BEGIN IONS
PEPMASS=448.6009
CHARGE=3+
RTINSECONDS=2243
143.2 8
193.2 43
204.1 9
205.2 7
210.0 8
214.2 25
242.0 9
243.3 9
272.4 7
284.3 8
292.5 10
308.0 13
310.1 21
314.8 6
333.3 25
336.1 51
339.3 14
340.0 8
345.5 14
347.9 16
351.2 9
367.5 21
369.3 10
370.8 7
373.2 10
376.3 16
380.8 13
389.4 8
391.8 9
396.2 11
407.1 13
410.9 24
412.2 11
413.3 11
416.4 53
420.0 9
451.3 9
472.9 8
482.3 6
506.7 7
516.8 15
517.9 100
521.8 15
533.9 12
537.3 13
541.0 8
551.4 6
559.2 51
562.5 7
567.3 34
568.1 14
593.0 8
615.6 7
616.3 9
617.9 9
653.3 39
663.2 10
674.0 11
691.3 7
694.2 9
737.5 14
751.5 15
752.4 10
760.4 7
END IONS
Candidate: LPVPSVPATIH[Carbamidomethyl]R
Probability correct: 0.70
Close rivals: none
Measured neutral mass: 1342.781 Da
Assignments: 310.1 b3+, 369.3 y2+, 376.3 y6++, 407.1 b4+, 482.3 y3+, 517.9 y9++, 567.3 y10++, 615.6 y11++, 751.5 y6+

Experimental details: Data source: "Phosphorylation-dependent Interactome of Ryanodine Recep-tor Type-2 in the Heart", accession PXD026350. Sample organism: Mus musculus. Conditions of this sample: material: heart ventricle lysate. Enzyme used for proteolysis: trypsin. Acquired on LTQ Orbitrap Discovery with CID. Low-resolution MS/MS; allow 0.5 m/z on fragment masses.